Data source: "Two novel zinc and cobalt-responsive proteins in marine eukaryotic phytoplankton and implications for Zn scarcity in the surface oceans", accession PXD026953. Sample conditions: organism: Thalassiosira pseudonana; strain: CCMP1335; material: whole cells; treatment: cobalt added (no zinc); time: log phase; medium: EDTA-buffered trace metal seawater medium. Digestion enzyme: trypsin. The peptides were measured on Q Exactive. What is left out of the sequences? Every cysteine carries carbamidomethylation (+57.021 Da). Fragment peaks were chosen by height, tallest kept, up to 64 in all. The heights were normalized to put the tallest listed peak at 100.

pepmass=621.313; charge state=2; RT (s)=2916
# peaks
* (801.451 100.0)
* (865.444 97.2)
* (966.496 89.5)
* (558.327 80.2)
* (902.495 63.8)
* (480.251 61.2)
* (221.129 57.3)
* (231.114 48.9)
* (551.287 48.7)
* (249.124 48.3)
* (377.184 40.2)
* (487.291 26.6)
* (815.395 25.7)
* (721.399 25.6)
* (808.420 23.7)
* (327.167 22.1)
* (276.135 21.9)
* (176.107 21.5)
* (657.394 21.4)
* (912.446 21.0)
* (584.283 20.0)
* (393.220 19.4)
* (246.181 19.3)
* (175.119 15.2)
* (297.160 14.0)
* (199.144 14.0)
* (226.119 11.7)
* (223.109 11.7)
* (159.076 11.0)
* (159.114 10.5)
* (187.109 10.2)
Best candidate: GAFTGSVAASM[+15.9949]VK (confidence 99%)
Calculated mass: 1240.6122 Da
Intensity explained: 86%
Cleavages seen: 8 of 12
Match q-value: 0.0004
Observed mass: 1240.611 Da
Fragment ions: y9-CH4SO at 801.451, y9 at 865.444, y10 at 966.496, y6-CH4SO at 558.327, y10-CH4SO at 902.495, y4 at 480.251, internal FT-CO at 221.129, internal FT-H2O at 231.114, y5 at 551.287, internal FT at 249.124, b4 at 377.184, y5-CH4SO at 487.291, y7 at 721.399, y8 at 808.420, b3 at 276.135, y7-CH4SO at 657.394, y12-NH3 2+ at 584.283, y3 at 393.220, y2 at 246.181, internal TG at 159.076, internal SV-CO at 159.114, internal SV at 187.109